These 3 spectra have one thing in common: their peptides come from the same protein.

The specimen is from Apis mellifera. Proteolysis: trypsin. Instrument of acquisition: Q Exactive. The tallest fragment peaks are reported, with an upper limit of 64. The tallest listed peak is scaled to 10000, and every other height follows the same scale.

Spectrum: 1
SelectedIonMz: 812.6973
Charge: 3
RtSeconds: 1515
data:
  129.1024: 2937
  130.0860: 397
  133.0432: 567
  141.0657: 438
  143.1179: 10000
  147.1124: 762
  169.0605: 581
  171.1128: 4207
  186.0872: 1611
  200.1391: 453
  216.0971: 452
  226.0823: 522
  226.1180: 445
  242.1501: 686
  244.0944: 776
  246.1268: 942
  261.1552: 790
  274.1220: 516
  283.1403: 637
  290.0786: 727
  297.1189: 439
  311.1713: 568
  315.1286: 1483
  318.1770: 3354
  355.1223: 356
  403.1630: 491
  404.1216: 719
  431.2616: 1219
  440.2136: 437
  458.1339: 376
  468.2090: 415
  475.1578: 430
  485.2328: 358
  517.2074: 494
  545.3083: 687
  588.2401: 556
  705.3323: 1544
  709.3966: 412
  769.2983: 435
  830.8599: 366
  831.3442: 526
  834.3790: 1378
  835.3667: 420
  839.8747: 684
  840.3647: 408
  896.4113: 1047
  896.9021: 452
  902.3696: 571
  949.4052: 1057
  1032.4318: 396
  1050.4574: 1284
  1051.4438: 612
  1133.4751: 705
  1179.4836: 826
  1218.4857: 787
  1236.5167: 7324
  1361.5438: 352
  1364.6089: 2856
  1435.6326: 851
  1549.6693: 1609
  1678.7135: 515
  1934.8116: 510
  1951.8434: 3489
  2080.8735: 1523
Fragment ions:
* 143.12 = a(2)
* 1236.52 = y(11)
* 171.11 = b(2)
* 1951.84 = y(17)
* 318.18 = y(3)
* 129.10 = y(1)-H2O
* 1364.61 = y(12)
* 186.09 = int(AN)
* 1549.67 = y(14)
* 705.33 = y(6)
* 2080.87 = y(18)
* 315.13 = int(ANE)
* 834.38 = y(7)
* 1050.46 = y(9)
* 431.26 = y(4)
* 949.41 = y(8)
* 896.41 = y(16)(2+)
* 246.13 = int(C[Carbamidomethyl]I-CO)
* 1435.63 = y(13)
* 1179.48 = y(10)
* 261.16 = y(2)
* 1218.49 = y(11)-H2O
* 244.09 = int(NE)
* 147.11 = y(1)
* 290.08 = int(EC[Carbamidomethyl])
* 404.12 = int(NEC[Carbamidomethyl])
* 1133.48 = y(20)(2+)
* 545.31 = y(5)
* 242.15 = b(3)
* 839.87 = y(15)(2+)
* 1051.44 = b(19)-NH3(2+)
* 133.04 = imm C(cam)
* 831.34 = y(15)-NH3(2+)
* 226.08 = int(NE-H2O)
* 274.12 = int(C[Carbamidomethyl]I)
* 1678.71 = y(15)
* 1934.81 = y(17)-NH3
* 517.21 = y(9)-NH3(2+)
* 403.16 = int(EC[Carbamidomethyl]I)
* 200.14 = int(AK)
* 216.10 = int(NE-CO)
* 297.12 = int(ANE-H2O)
* 475.16 = int(ANEC[Carbamidomethyl])
* 468.21 = b(5)-NH3
* 130.09 = y(1)-NH3
* 1032.43 = y(9)-H2O
* 830.86 = y(15)-H2O(2+)
* 485.23 = b(5)
Proposed peptide: GIANEC[Carbamidomethyl]IENAKGETDEC[Carbamidomethyl]NIGNK - 99%

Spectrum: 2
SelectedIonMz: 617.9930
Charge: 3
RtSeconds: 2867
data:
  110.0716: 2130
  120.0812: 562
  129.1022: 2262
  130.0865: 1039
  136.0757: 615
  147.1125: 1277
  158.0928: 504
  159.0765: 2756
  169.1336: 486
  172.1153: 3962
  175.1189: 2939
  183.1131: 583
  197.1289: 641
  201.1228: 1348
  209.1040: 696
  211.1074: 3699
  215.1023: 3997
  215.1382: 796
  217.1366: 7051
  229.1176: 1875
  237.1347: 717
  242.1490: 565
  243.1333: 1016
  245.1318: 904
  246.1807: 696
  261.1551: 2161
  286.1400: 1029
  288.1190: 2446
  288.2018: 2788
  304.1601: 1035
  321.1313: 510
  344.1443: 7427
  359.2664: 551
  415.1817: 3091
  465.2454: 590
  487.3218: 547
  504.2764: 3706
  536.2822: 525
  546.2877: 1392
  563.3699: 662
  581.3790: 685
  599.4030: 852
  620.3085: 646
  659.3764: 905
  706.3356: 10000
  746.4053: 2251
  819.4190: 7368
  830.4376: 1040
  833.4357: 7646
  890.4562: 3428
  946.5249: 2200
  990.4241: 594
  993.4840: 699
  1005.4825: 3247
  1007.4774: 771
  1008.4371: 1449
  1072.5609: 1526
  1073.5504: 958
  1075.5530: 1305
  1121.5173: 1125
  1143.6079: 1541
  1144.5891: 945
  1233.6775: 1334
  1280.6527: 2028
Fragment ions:
* 344.14 = int(DDI)
* 819.42 = b(8)-H2O
* 217.14 = a(2)
* 1005.48 = b(10)-NH3
* 415.18 = int(ADDI)
* 129.10 = y(1)-H2O
* 110.07 = imm H
* 1280.65 = y(12)
* 1143.61 = y(11)
* 1072.56 = y(10)
* 147.11 = y(1)
* 130.09 = y(1)-NH3
* 245.13 = b(2)
* 246.18 = y(2)
* 465.25 = int(EVVH)
* 359.27 = y(3)
* 487.32 = y(4)
Proposed peptide: MIEVVHAGNADDIQLVK - 99%
Likely also present: SAEISSILEER [z=2] - b(2) 159.08, y(1) 175.12, b(3) 288.12, y(2) 304.16, y(4) 546.29, y(6) 746.41, y(7) 833.44, y(8) 946.52

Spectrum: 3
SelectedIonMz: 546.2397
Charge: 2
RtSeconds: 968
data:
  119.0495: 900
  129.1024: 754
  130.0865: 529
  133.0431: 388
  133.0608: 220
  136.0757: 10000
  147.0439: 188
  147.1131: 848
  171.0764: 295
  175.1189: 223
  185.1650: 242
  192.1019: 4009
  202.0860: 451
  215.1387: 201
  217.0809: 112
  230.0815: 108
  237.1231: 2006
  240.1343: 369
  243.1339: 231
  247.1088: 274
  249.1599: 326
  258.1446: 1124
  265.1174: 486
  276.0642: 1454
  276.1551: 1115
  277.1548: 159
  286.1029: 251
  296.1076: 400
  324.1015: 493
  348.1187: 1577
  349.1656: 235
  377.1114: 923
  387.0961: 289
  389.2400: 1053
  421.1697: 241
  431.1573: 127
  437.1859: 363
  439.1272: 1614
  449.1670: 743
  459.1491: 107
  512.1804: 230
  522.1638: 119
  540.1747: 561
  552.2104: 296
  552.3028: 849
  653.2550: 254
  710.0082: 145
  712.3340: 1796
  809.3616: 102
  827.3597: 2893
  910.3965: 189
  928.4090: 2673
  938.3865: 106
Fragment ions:
* 136.08 = imm Y
* 827.36 = y(6)
* 928.41 = y(7)
* 237.12 = a(2)
* 712.33 = y(5)
* 439.13 = int(DC[Carbamidomethyl]Y)
* 276.06 = int(DC[Carbamidomethyl])
* 258.14 = y(2)-H2O
* 276.16 = y(2)
* 389.24 = y(3)
* 377.11 = int(TDC[Carbamidomethyl])
* 552.30 = y(4)
* 147.11 = y(1)
* 129.10 = y(1)-H2O
* 540.17 = b(4)
* 130.09 = y(1)-NH3
* 324.10 = int(C[Carbamidomethyl]Y)
* 265.12 = b(2)
* 296.11 = int(C[Carbamidomethyl]Y-CO)
* 133.04 = imm C(cam)
* 437.19 = int(C[Carbamidomethyl]YI)
* 249.16 = int(YI-CO)
* 552.21 = int(DC[Carbamidomethyl]YI)
* 247.11 = b(2)-H2O
* 243.13 = int(IE)
* 512.18 = a(4)
* 215.14 = int(IE-CO)
* 910.40 = y(7)-H2O
* 277.15 = int(YI)
* 522.16 = b(4)-H2O
* 217.08 = int(TD)
Proposed peptide: YTDC[Carbamidomethyl]YIEK - 99%

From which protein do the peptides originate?
Odorant binding protein 2 precursor (Obp2, A0A8U0WQ64).

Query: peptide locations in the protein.
MIEVVHAGNADDIQLVK (93-109), GIANECIENAKGETDECNIGNK (110-131), YTDCYIEK (132-139).

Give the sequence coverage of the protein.
The covered part amounts to 47 of 142 residues (33%).